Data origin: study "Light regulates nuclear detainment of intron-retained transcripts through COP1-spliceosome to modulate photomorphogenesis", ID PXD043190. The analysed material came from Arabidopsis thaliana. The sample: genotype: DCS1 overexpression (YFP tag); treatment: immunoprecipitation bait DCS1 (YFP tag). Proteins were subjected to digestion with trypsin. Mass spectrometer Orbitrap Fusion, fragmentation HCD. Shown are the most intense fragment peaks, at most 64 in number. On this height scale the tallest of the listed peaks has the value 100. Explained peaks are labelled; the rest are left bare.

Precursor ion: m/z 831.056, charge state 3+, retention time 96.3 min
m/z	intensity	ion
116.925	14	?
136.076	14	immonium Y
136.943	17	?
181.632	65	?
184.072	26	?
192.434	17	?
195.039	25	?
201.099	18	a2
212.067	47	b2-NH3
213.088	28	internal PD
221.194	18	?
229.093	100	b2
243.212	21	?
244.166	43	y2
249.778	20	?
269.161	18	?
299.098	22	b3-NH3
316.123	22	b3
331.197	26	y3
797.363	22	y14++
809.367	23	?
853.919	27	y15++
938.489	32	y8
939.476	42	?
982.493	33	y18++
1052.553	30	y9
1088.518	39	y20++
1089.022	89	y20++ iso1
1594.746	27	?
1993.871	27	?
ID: NNSPDSGLISADHMNPFYSISPK, 90%
Calculated mass: 2490.1485 Da
Bonds covered: 9 of 22
Protein: DNA-directed RNA polymerase subunit beta'' (rpoC2, P56764)
Position in protein: 883-905
Taxon: Arabidopsis thaliana
Stretches of unproven order: P4-D5, S6-L8, S10-M14, P16-I20, P22-K23